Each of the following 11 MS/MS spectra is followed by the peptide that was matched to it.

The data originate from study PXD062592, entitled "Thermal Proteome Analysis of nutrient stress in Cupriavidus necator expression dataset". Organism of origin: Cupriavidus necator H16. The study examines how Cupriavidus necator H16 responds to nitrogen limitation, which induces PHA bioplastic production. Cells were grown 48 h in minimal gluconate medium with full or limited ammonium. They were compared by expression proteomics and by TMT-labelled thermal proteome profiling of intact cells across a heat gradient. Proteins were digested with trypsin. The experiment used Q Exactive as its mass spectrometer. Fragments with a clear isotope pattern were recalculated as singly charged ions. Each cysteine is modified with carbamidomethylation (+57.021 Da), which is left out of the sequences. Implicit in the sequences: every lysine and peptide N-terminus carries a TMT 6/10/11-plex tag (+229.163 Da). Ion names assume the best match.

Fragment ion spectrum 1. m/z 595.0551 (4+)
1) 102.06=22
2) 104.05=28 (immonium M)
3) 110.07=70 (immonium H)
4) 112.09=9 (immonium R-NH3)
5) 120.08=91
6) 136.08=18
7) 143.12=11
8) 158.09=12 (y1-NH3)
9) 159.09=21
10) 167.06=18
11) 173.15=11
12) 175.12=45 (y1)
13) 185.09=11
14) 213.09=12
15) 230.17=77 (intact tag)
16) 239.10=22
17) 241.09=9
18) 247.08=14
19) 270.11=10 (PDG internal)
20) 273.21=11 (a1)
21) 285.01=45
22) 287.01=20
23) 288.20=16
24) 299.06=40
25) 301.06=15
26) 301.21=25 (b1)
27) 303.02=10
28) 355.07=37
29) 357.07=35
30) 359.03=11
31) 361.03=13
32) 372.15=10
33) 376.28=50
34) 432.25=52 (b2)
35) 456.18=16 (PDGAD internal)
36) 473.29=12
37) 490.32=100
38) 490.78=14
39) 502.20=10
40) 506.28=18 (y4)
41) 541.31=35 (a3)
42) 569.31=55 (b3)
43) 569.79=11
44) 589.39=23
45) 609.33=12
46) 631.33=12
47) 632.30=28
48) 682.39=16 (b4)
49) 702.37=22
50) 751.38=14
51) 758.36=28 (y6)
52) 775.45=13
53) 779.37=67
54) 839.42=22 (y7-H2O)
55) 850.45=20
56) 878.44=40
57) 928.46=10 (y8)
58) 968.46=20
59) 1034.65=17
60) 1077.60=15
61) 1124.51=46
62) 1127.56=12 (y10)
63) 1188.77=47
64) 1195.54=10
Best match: AMHLPDGADIAQAVHDMTVR (prob. 90%)
Mods: only the fixed ones; Backbone bonds with an ion: 9 of 19; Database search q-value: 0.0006

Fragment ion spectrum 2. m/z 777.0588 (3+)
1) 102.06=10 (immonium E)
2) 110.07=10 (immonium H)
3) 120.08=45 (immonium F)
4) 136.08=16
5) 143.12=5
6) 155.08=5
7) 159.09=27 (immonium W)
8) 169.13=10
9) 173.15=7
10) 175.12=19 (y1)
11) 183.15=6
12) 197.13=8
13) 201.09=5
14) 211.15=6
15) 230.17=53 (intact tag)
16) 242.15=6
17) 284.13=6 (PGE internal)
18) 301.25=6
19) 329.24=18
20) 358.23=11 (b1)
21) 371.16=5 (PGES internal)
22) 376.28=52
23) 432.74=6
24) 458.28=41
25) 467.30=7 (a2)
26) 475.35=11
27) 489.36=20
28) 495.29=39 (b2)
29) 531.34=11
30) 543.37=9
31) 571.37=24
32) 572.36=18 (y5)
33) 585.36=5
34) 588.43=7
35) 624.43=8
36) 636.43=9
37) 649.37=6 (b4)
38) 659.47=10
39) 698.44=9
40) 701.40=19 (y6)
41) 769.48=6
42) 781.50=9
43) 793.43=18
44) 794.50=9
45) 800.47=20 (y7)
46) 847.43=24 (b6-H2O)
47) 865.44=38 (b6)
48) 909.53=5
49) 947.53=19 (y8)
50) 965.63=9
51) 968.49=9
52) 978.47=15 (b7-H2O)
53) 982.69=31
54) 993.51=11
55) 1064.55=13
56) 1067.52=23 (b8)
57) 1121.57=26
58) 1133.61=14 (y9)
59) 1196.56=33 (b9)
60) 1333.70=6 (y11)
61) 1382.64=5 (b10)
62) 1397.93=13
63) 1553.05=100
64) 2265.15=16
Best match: QHPGESMAEWFVEGVLQR (prob. 99%)
Mods: only the fixed ones; Backbone bonds with an ion: 12 of 17; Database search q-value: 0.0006

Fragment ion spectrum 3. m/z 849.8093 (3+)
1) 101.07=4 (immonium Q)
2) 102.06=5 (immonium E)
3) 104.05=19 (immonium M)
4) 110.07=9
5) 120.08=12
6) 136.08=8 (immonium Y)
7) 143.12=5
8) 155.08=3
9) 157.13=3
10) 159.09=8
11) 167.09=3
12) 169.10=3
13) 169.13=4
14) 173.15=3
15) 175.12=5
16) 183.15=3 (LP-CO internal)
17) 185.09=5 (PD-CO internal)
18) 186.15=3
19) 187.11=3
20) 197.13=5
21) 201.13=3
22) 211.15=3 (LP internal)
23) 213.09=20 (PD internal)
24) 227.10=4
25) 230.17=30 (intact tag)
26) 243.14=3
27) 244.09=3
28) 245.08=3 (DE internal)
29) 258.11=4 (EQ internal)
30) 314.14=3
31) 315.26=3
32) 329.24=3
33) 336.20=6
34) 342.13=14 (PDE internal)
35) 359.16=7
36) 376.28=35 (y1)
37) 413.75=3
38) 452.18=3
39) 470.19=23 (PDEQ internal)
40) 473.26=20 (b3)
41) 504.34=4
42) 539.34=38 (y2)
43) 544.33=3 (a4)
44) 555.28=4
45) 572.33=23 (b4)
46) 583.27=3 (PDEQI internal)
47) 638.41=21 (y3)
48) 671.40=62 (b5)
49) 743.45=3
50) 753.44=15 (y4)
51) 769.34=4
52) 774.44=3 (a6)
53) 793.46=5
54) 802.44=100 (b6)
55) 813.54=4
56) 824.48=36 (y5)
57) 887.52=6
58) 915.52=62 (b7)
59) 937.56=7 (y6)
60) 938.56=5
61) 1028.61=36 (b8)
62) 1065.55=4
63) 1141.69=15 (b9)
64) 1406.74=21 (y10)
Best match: GADVVMILLPDEQIADVYK (prob. 99%)
Mods: only the fixed ones; Backbone bonds with an ion: 13 of 18; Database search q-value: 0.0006

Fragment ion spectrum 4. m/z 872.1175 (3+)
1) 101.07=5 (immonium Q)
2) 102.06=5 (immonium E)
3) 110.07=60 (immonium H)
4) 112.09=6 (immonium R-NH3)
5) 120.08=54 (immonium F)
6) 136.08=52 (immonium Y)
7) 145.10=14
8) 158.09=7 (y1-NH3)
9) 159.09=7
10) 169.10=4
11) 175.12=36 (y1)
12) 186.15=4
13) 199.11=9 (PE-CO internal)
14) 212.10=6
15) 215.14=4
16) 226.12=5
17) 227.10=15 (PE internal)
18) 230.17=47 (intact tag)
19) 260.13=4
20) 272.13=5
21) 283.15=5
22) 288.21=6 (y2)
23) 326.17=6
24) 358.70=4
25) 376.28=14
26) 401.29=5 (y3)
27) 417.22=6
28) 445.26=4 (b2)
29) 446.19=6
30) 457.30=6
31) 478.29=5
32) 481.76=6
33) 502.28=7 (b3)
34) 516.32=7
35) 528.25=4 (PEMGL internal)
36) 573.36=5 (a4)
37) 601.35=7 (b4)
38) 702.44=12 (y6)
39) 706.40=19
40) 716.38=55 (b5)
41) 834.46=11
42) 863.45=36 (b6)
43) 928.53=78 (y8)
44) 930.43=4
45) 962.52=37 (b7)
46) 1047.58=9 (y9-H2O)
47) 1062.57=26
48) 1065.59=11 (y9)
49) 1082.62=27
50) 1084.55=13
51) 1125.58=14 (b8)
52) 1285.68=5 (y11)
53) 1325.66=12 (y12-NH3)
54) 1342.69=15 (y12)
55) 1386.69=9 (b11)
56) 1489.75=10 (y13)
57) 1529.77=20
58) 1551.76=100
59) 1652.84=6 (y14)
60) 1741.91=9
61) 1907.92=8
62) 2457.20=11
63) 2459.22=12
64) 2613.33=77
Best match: SQGVDFVYFGGYHPEMGLLLR (prob. 99%)
Mods: only the fixed ones; Backbone bonds with an ion: 16 of 20; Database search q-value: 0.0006

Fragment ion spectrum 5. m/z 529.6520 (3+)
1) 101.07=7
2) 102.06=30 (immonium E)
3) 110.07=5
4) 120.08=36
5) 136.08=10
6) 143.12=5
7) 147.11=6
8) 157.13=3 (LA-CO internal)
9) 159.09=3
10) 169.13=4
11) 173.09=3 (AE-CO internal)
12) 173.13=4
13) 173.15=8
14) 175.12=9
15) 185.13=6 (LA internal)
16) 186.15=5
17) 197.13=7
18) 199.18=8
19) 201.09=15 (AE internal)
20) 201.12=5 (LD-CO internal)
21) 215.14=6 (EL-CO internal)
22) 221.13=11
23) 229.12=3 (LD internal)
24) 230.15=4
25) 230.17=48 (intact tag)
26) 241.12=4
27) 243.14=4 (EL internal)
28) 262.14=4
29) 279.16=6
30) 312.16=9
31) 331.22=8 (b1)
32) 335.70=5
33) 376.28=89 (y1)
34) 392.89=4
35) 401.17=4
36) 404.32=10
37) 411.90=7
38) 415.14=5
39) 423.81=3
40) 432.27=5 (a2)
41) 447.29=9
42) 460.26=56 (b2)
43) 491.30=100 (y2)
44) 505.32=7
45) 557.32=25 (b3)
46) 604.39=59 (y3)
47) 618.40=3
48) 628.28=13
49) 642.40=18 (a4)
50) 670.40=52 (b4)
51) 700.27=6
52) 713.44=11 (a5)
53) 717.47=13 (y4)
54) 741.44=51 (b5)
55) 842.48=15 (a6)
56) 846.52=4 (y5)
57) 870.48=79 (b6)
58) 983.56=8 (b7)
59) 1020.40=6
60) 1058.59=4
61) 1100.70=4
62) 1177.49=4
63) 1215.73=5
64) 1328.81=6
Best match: TEPLAELLDK (prob. 99%)
Mods: only the fixed ones; Backbone bonds with an ion: 9 of 9; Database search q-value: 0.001

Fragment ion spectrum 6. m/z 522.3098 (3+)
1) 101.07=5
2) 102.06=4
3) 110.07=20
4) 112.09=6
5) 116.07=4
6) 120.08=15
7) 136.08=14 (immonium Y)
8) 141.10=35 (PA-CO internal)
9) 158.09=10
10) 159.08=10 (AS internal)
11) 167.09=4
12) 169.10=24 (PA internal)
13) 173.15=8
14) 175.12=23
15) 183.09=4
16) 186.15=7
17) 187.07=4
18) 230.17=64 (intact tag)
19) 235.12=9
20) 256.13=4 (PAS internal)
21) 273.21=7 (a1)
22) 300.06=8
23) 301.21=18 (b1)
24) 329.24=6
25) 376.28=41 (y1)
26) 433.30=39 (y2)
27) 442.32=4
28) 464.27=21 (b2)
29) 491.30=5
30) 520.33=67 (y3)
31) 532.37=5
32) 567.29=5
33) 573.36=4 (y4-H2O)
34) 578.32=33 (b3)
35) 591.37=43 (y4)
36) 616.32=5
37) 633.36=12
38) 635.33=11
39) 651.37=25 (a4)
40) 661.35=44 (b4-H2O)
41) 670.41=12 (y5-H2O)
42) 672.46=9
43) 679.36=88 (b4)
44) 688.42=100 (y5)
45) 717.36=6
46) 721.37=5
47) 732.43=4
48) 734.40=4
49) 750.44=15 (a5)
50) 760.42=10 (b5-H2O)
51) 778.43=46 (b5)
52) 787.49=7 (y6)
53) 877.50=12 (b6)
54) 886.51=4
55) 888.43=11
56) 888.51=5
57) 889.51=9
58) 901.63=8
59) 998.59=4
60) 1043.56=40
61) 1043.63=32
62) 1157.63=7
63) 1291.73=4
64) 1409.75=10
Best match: AYNTVVPASGK (prob. 99%)
Mods: only the fixed ones; Backbone bonds with an ion: 10 of 10; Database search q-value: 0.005

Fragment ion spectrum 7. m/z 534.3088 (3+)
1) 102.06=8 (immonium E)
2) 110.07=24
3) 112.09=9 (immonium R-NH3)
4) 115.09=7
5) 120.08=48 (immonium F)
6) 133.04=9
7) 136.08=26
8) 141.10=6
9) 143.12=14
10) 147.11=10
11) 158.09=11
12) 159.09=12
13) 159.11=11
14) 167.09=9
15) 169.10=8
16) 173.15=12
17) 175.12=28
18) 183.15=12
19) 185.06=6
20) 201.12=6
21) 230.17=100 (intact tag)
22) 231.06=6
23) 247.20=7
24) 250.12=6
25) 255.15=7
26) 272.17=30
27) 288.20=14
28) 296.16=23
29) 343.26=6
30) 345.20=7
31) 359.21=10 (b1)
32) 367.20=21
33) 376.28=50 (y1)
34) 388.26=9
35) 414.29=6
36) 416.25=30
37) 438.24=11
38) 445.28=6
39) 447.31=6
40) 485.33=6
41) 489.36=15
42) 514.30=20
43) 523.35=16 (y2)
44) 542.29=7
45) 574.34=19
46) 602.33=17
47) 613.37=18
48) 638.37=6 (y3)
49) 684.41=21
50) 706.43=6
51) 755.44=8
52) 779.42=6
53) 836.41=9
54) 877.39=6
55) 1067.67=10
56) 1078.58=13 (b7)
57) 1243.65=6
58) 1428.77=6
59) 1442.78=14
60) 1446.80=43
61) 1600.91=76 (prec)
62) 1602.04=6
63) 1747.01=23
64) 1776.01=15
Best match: EISTRFDFK (prob. 90%)
Mods: only the fixed ones; Backbone bonds with an ion: 4 of 8; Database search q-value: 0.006

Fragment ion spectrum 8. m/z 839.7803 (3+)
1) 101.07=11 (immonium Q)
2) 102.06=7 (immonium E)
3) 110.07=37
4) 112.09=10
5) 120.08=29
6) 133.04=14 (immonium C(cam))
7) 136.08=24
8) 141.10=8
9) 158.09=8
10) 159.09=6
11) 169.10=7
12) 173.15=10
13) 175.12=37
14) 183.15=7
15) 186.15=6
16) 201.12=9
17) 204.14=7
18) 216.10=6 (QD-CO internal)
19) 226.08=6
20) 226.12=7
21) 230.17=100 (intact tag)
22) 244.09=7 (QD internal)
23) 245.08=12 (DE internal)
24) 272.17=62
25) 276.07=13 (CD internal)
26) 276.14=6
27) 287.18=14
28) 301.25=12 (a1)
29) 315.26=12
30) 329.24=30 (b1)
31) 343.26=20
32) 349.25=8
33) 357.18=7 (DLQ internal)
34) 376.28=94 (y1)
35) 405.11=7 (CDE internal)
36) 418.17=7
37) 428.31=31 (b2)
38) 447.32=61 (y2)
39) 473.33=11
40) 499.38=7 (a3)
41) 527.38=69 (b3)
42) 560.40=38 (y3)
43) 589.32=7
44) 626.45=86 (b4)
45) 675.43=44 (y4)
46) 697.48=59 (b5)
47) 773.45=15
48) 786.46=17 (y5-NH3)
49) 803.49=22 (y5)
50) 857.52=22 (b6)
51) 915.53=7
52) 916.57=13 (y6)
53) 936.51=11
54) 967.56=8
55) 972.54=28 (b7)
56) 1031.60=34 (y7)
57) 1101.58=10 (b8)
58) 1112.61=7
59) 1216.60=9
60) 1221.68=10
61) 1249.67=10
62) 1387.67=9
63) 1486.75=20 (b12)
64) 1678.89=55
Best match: VVVVACDEDGNVDLQDLAK (prob. 99%)
Mods: only the fixed ones; Backbone bonds with an ion: 15 of 18; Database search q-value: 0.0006

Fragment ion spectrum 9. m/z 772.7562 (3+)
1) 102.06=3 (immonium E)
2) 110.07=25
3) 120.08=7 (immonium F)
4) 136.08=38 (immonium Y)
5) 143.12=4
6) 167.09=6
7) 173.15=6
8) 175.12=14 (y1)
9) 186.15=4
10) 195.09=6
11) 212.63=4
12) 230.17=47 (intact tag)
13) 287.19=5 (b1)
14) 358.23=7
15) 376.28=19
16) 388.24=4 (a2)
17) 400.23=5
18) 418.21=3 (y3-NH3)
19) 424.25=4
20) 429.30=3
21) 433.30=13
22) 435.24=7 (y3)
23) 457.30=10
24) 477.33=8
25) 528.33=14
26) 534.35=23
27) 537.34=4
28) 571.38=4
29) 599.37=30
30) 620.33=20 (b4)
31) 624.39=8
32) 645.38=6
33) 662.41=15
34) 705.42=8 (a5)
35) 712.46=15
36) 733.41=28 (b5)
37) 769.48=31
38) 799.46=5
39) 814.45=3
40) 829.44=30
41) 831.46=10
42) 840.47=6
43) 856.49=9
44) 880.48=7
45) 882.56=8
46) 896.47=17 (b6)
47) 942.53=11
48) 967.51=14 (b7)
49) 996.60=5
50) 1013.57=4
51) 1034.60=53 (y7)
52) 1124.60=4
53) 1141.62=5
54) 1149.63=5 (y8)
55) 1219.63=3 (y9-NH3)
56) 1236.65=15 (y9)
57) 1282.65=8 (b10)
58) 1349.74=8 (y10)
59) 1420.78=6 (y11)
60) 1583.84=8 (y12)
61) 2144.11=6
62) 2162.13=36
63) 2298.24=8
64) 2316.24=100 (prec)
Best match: GEFGIYAISDGANKPYR (prob. 90%)
Mods: only the fixed ones; Backbone bonds with an ion: 10 of 16; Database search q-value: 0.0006

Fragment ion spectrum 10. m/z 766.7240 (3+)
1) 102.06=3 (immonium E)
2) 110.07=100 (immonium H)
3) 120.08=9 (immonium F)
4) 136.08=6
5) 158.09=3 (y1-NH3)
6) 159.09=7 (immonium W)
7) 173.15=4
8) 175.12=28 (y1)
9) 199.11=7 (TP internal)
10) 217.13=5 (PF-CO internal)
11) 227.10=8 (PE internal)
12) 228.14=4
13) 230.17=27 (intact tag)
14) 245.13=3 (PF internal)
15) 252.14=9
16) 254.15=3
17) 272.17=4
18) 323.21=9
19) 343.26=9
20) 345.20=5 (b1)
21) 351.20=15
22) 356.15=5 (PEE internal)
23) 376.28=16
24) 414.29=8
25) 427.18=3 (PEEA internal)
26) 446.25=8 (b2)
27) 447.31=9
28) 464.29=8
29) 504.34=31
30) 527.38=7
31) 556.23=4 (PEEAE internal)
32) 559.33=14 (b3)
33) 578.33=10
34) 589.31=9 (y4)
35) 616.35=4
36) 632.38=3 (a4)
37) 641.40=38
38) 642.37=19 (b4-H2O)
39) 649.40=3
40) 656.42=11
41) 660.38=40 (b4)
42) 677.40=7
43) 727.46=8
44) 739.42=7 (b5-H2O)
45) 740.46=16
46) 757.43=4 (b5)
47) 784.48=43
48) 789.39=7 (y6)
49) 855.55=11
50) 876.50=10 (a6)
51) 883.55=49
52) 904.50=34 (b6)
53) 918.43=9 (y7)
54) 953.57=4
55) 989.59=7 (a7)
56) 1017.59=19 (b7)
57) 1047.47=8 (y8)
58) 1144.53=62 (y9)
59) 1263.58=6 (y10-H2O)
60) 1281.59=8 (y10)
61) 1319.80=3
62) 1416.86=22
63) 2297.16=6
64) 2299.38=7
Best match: DTLTPFLHPEEAEWLDR (prob. 99%)
Mods: only the fixed ones; Backbone bonds with an ion: 13 of 16; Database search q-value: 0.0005

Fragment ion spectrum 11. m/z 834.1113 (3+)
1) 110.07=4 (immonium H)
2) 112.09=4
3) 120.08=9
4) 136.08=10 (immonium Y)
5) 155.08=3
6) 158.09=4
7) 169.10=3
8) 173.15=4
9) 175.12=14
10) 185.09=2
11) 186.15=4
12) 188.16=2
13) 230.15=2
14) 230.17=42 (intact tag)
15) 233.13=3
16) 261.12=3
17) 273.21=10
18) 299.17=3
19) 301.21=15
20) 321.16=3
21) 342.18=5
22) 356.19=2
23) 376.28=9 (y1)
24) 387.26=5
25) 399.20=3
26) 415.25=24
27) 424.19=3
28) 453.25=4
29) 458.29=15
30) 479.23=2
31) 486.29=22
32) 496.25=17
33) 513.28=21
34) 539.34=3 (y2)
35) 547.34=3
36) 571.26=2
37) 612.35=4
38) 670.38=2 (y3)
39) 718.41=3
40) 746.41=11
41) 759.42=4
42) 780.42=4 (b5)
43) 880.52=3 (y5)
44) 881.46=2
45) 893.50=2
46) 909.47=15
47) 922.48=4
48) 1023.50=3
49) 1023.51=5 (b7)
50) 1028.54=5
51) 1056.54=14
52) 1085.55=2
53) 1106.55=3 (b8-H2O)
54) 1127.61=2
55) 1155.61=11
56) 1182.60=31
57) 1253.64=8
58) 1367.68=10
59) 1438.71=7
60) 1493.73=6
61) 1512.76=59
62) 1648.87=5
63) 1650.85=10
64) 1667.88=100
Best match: LGHNEQDTPAVTQPLMYK (prob. 90%)
Mods: only the fixed ones; Backbone bonds with an ion: 6 of 17; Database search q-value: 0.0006